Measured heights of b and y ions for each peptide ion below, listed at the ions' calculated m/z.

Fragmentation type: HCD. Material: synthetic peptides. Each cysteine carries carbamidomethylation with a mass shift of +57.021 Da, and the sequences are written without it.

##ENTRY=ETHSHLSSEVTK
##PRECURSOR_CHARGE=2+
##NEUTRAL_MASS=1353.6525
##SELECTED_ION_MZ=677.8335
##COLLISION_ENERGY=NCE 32
idx|mz|I(rel)|assignment
1|1124.569|9|y10
2|1107.506|29|b10
3|1008.438|43|b9
4|987.511|74|y9
5|900.479|62|y8
6|879.396|9|b8
7|792.363|9|b7
8|763.420|47|y7
9|705.331|22|b6
10|650.336|50|y6
11|613.312|33|y11^2
12|604.781|7|b11^2
13|592.247|26|b5
14|563.304|41|y5
15|562.788|91|y10^2
16|504.723|24|b9^2
17|494.259|9|y9^2
18|455.188|22|b4
19|450.743|9|y8^2
20|368.156|33|b3
21|347.229|17|y3
22|248.160|100|y2
23|147.113|43|y1

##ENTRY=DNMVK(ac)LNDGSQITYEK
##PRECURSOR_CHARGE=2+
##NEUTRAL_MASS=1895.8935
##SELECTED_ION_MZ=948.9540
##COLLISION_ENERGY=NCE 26
idx|mz|I(rel)|assignment
1|1536.790|16|y13
2|1437.722|80|y12
3|1357.642|3|b12
4|1267.616|97|y11
5|1244.558|3|b11
6|1154.532|100|y10
7|1040.490|26|y9
8|925.463|30|y8
9|868.441|7|y7
10|857.419|3|b7
11|834.419|7|y14^2
12|781.409|7|y6
13|768.899|8|y13^2
14|743.376|14|b6
15|719.365|18|y12^2
16|653.350|10|y5
17|630.292|36|b5
18|540.266|39|y4
19|460.186|30|b4
20|439.219|20|y3
21|361.118|74|b3
22|276.155|10|y2
23|230.077|51|b2
24|147.113|7|y1

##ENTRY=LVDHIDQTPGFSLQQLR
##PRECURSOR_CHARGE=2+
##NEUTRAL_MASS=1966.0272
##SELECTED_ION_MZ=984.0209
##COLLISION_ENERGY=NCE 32
idx|mz|I(rel)|assignment
1|1502.796|19|y13
2|1389.712|54|y12
3|1274.685|24|y11
4|1223.605|2|b11
5|1146.627|26|y10
6|1076.537|1|b10
7|1045.579|100|y9
8|948.526|6|y8
9|927.479|1|y16^2
10|922.463|14|b8
11|891.505|2|y7
12|877.945|6|y15^2
13|821.415|16|b7
14|820.431|10|y14^2
15|744.436|11|y6
16|693.357|22|b6
17|657.404|4|y5
18|578.330|27|b5
19|544.320|5|y4
20|523.293|1|y9^2
21|465.246|48|b4
22|416.262|4|y3
23|328.187|2|b3
24|288.203|3|y2
25|213.160|1|b2
26|175.119|9|y1

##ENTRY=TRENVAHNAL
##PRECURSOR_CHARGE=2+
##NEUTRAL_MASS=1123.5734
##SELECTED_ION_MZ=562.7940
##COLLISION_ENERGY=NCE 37
idx|mz|I(rel)|assignment
1|808.406|14|b7
2|671.347|100|b6
3|600.310|20|b5
4|501.242|9|b4
5|497.247|7|b9^2
6|461.728|40|b8^2
7|454.241|3|y4
8|404.707|32|b7^2
9|336.177|1|b6^2
10|300.659|2|b5^2
11|258.156|2|b2
12|203.139|2|y2
13|132.102|1|y1

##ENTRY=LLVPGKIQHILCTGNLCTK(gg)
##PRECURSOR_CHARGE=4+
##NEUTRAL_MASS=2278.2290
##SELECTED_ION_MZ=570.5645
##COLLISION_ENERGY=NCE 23
idx|mz|I(rel)|assignment
1|879.508|30|b16^2
2|822.966|100|b15^2
3|806.383|14|y6
4|765.945|24|b14^2
5|749.361|17|y5
6|722.722|16|y18^3
7|685.028|44|y17^3
8|652.005|76|y16^3
9|635.318|21|y4
10|586.675|32|b16^3
11|548.980|15|b15^3
12|522.234|50|y3
13|362.203|61|y2
14|326.244|23|b3
15|318.163|14|y4^2
16|261.621|7|y3^2
17|261.156|42|y1
18|227.175|76|b2

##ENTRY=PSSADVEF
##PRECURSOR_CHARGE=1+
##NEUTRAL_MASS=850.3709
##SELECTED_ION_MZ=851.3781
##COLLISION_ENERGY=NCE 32
idx|mz|I(rel)|assignment
1|686.299|12|b7
2|557.257|15|b6
3|458.188|100|b5
4|343.161|19|b4
5|272.124|12|b3
6|185.092|17|b2

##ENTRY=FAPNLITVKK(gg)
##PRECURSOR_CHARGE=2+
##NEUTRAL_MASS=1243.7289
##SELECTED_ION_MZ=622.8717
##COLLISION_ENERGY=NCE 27
idx|mz|I(rel)|assignment
1|1026.631|12|y8
2|929.578|6|y7
3|815.535|10|y6
4|702.451|19|y5
5|656.377|2|b6
6|589.367|19|y4
7|549.338|4|y9^2
8|543.293|3|b5
9|513.819|100|y8^2
10|488.319|4|y3
11|389.251|5|y2
12|261.156|3|y1
13|219.113|5|b2

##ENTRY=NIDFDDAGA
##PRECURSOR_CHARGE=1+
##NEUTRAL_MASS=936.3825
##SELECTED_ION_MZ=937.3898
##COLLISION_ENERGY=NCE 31
idx|mz|I(rel)|assignment
1|791.321|8|b7
2|720.284|8|b6
3|605.257|5|b5
4|490.230|8|b4
5|448.167|4|y5
6|343.161|96|b3
7|228.134|100|b2
8|218.114|8|y3
9|147.076|6|y2

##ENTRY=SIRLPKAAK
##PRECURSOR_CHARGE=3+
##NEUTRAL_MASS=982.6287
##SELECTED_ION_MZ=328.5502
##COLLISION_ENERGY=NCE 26
idx|mz|I(rel)|assignment
1|766.493|4|b7
2|695.456|17|b6
3|627.419|2|y6
4|567.361|4|b5
5|514.335|18|y5
6|470.309|100|b4
7|448.806|25|y8^2
8|419.269|30|b8^2
9|417.282|24|y4
10|392.264|49|y7^2
11|383.750|64|b7^2
12|357.224|81|b3
13|348.232|14|b6^2
14|314.213|1|y6^2
15|289.187|66|y3
16|284.184|11|b5^2
17|257.671|15|y5^2
18|235.658|9|b4^2
19|218.150|31|y2
20|201.123|11|b2
21|179.116|12|b3^2
22|147.113|46|y1

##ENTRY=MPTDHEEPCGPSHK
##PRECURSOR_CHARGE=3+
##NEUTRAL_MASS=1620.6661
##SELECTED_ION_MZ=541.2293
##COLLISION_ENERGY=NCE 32
idx|mz|I(rel)|assignment
1|1292.532|2|y11
2|1177.505|4|y10
3|1040.447|11|y9
4|911.404|11|y8
5|840.319|12|b7
6|782.361|61|y7
7|745.820|100|y13^2
8|697.294|24|y12^2
9|685.309|16|y6
10|646.770|14|y11^2
11|589.256|22|y10^2
12|582.234|4|b5
13|525.278|29|y5
14|469.190|2|b8^2
15|468.257|11|y4
16|445.175|1|b4
17|420.663|7|b7^2
18|391.684|35|y7^2
19|371.204|3|y3
20|356.142|4|b6^2
21|291.621|1|b5^2
22|284.172|8|y2
23|263.143|3|y5^2
24|234.632|2|y4^2
25|229.101|3|b2
26|147.113|9|y1

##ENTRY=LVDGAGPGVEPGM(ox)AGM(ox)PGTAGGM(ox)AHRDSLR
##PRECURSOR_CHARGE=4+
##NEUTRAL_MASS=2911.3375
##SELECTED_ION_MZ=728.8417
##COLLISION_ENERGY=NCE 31
idx|mz|I(rel)|assignment
1|1324.620|2|b15
2|1196.562|2|b13
3|1073.975|3|y21^2
4|1049.526|5|b12
5|1009.454|12|y20^2
6|960.927|2|y19^2
7|932.417|2|y18^2
8|895.452|16|b10
9|858.899|11|y17^2
10|823.380|15|y16^2
11|800.700|3|y24^3
12|794.870|10|y15^2
13|766.409|9|b9
14|721.352|100|y14^2
15|673.305|32|y20^3
16|672.826|8|y13^2
17|667.341|7|b8
18|644.315|5|y12^2
19|640.954|2|y19^3
20|621.947|2|y18^3
21|593.791|7|y11^2
22|558.272|6|y10^2
23|513.267|3|b6
24|481.237|11|y14^3
25|456.245|5|b5
26|385.208|1|b4
27|375.235|9|y3
28|328.187|2|b3
29|213.160|5|b2
30|175.119|6|y1

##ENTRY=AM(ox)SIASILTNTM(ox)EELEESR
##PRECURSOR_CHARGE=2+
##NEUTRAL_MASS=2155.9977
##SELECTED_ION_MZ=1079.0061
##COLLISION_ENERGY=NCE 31
idx|mz|I(rel)|assignment
1|1738.816|35|y15
2|1667.779|27|y14
3|1580.747|19|y13
4|1467.663|100|y12
5|1354.579|95|y11
6|1253.531|49|y10
7|1139.489|25|y9
8|1038.441|14|y8
9|891.405|12|y7
10|762.363|9|y6
11|633.320|23|y5
12|577.265|14|b6
13|520.236|17|y4
14|490.233|19|b5
15|419.196|24|b4
16|391.194|29|y3
17|306.112|32|b3
18|262.151|25|y2
19|219.080|36|b2
20|175.119|15|y1

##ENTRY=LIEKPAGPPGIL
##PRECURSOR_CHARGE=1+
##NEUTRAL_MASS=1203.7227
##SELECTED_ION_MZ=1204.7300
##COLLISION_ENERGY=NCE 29
idx|mz|I(rel)|assignment
1|1091.646|5|y11
2|1073.635|27|b11
3|978.562|13|y10
4|960.551|8|b10
5|903.530|3|b9
6|849.519|22|y9
7|806.477|11|b8
8|721.424|100|y8
9|709.424|26|b7
10|652.403|19|b6
11|581.366|6|b5
12|553.334|18|y6
13|496.313|87|y5
14|484.313|3|b4
15|399.260|6|y4
16|356.218|6|b3
17|227.175|6|b2

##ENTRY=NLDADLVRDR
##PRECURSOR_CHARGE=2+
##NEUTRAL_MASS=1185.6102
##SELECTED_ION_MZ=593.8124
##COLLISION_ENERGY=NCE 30
idx|mz|I(rel)|assignment
1|1012.506|41|b9
2|959.490|22|y8
3|897.479|7|b8
4|844.464|9|y7
5|773.426|7|y6
6|658.399|8|y5
7|536.791|13|y9^2
8|529.225|7|b5
9|480.249|16|y8^2
10|446.247|4|y3
11|422.735|100|y7^2
12|343.161|5|b3
13|329.703|61|y5^2
14|290.146|4|y2
15|228.134|31|b2
16|175.119|48|y1